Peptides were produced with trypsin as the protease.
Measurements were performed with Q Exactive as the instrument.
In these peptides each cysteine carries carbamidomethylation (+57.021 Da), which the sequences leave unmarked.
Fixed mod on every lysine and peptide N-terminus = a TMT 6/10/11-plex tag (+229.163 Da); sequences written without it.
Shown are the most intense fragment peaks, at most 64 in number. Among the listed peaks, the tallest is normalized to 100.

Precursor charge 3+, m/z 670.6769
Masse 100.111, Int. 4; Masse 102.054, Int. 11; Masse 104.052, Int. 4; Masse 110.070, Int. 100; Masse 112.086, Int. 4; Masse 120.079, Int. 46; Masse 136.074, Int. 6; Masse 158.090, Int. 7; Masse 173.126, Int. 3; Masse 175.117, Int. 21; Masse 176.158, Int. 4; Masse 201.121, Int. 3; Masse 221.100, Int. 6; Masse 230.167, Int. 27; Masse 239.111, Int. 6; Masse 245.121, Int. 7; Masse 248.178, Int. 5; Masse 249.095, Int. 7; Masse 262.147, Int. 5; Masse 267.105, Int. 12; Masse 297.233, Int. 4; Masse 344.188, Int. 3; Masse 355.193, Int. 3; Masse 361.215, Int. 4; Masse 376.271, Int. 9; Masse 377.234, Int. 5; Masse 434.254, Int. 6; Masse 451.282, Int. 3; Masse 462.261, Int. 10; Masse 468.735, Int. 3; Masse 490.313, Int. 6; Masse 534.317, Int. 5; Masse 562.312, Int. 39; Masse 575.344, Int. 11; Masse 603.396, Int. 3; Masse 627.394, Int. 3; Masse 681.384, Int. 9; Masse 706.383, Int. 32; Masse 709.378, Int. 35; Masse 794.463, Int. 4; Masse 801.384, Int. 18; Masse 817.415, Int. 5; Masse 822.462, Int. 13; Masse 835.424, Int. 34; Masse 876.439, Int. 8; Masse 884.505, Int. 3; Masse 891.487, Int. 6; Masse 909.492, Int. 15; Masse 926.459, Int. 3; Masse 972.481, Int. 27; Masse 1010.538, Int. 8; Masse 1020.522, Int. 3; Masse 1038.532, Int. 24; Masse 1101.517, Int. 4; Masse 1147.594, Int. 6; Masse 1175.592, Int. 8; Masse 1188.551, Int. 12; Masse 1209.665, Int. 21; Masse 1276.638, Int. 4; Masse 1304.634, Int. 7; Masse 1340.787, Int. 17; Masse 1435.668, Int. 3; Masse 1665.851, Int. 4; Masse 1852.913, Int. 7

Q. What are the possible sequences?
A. FGQFLSEHEMLTVSR - 0.99

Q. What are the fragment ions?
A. 175.117 is y1, 262.147 is y2, 361.215 is y3, 462.261 is y4, 575.344 is y5, 706.383 is y6, 835.424 is y7, 972.481 is y8, 1101.517 is y9, 1188.551 is y10, 377.234 is b1, 434.254 is b2, 562.312 is b3, 709.378 is b4, 822.462 is b5, 909.492 is b6, 1038.532 is b7, 1175.592 is b8, 1304.634 is b9, 1435.668 is b10, 158.090 is y1-NH3, 245.121 is y2-NH3, 344.188 is y3-NH3, 817.415 is y7-H2O, 891.487 is b6-H2O, 1020.522 is b7-H2O, 534.317 is a3, 681.384 is a4, 794.463 is a5, 1010.538 is a7, 1147.594 is a8, 1276.638 is a9, 173.126 is internal-LS-CO, 201.121 is internal-LS, 239.111 is internal-EH-CO, 249.095 is internal-EH-H2O, 267.105 is internal-EH, 102.054 is imm E, 104.052 is imm M, 110.070 is imm H, 112.086 is imm R-NH3, 120.079 is imm F, 230.167 is intact tag

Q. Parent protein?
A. EF-hand domain-containing family member C2 (NEMVEDRAFT_v1g193638, A7SUE4), residues 580 to 594.

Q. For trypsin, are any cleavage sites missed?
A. No.

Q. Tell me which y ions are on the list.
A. y1, y2, y3, y4, y5, y6, y7, y8, y9 and y10.